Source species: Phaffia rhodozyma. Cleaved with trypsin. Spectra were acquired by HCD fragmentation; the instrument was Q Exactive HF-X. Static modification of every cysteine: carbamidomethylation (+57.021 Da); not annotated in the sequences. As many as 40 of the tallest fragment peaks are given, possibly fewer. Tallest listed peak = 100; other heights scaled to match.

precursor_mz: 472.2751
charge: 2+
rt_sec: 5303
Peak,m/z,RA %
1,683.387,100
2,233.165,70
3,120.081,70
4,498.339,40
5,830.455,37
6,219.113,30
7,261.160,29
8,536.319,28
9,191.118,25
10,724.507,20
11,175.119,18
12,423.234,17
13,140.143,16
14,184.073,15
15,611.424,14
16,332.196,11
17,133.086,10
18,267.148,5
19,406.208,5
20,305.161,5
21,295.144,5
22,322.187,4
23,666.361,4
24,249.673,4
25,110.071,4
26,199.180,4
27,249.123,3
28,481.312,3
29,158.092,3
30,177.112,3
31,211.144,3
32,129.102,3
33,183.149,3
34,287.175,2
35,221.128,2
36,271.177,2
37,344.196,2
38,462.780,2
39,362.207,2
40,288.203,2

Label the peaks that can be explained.
175.12 y(1)
322.19 y(2)
423.23 y(3)
536.32 y(4)
683.39 y(5)
830.46 y(6)
261.16 b(2)
158.09 y(1)-NH3
305.16 y(2)-NH3
406.21 y(3)-NH3
666.36 y(5)-NH3
233.17 a(2)
221.13 internal TF-CO
249.12 internal TF
267.15 internal FF-CO
295.14 internal FF
344.20 internal FLT-H2O
362.21 internal FLT
120.08 Imm-F

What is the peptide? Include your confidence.
IFFLTFR (0.99)